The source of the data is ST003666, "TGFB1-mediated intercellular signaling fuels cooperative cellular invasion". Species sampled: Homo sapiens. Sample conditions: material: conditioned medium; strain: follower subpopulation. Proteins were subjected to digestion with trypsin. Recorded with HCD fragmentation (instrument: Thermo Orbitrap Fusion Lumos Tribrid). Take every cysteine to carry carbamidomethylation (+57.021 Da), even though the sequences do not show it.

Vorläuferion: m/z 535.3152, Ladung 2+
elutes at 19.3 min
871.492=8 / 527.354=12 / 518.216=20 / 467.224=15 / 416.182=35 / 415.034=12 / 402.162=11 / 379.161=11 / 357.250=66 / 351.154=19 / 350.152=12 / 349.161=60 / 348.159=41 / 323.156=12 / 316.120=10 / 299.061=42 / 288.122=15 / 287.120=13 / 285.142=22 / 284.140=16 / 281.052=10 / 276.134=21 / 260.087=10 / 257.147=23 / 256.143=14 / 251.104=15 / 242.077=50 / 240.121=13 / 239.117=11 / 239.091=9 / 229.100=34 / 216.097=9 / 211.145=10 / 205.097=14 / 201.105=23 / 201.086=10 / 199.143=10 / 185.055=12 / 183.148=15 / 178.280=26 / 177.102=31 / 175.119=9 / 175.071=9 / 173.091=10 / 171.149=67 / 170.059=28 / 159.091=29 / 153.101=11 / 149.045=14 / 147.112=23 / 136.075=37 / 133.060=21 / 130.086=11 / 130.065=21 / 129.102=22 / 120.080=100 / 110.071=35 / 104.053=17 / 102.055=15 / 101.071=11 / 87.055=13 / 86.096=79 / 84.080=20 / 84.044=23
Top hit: VVNTEGIPIK
Posterior probability: 45%
Observed mass: 1068.616 Da
Annotation:
871.492=8 <y_8> / 527.354=12 <y_5> / 518.216=20 <n/a> / 467.224=15 <n/a> / 416.182=35 <n/a> / 415.034=12 <n/a> / 402.162=11 <n/a> / 379.161=11 <n/a> / 357.250=66 <y_3> / 351.154=19 <n/a> / 350.152=12 <n/a> / 349.161=60 <n/a> / 348.159=41 <n/a> / 323.156=12 <n/a> / 316.120=10 <n/a> / 299.061=42 <n/a> / 288.122=15 <n/a> / 287.120=13 <n/a> / 285.142=22 <n/a> / 284.140=16 <n/a> / 281.052=10 <n/a> / 276.134=21 <n/a> / 260.087=10 <n/a> / 257.147=23 <n/a> / 256.143=14 <n/a> / 251.104=15 <n/a> / 242.077=50 <n/a> / 240.121=13 <n/a> / 239.117=11 <n/a> / 239.091=9 <n/a> / 229.100=34 <n/a> / 216.097=9 <n/a> / 211.145=10 <n/a> / 205.097=14 <n/a> / 201.105=23 <n/a> / 201.086=10 <n/a> / 199.143=10 <b_2> / 185.055=12 <n/a> / 183.148=15 <n/a> / 178.280=26 <n/a> / 177.102=31 <n/a> / 175.119=9 <n/a> / 175.071=9 <n/a> / 173.091=10 <n/a> / 171.149=67 <a_2> / 170.059=28 <n/a> / 159.091=29 <n/a> / 153.101=11 <n/a> / 149.045=14 <n/a> / 147.112=23 <y_1> / 136.075=37 <n/a> / 133.060=21 <n/a> / 130.086=11 <y_1-NH3> / 130.065=21 <n/a> / 129.102=22 <y_1-H2O> / 120.080=100 <n/a> / 110.071=35 <n/a> / 104.053=17 <n/a> / 102.055=15 <imm. E> / 101.071=11 <n/a> / 87.055=13 <imm. N> / 86.096=79 <imm. L/I> / 84.080=20 <imm. K-NH3> / 84.044=23 <imm. E-H2O>